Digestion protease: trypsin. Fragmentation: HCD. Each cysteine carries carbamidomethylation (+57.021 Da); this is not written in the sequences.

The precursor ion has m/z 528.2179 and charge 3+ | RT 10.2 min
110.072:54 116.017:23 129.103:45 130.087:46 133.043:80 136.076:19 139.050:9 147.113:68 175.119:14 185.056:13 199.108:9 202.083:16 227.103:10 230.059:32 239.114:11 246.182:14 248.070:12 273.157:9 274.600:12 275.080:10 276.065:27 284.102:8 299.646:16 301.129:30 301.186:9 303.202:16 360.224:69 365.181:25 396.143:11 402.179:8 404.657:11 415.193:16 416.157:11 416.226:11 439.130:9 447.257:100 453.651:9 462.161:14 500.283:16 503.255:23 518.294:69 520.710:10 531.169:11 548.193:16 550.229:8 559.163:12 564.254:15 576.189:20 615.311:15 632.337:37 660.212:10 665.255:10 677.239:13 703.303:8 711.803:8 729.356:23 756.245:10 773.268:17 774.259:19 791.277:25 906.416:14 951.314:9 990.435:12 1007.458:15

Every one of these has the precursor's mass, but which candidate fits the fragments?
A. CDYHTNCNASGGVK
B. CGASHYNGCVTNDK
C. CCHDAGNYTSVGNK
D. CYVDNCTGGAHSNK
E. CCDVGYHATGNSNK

Select A (CDYHTNCNASGGVK).

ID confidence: 99%
Annotated peaks: y5 at 447.257, a1 at 133.043, y4 at 360.224, y6 at 518.294, y1 at 147.113, immonium H at 110.072, y1-NH3 at 130.087, y1-H2O at 129.103, y7 at 632.337, internal YH at 301.129, b2 at 276.065, b6 at 791.277, b4 at 576.189, b6-NH3 at 774.259, immonium Y at 136.076, b6-H2O at 773.268, y3 at 303.202, internal SGG at 202.083, y6-H2O at 500.283, a4 at 548.193, y10 at 1007.458, y11-NH3^2 at 564.254, y7-NH3 at 615.311, y2 at 246.182, y9 at 906.416, b5 at 677.239, a2 at 248.070, y10-NH3 at 990.435, internal HT at 239.114, b6^2 at 396.143, internal DYH at 416.157, internal NC at 275.080, b3 at 439.130, b7 at 951.314, internal YHT at 402.179, y13^2 at 711.803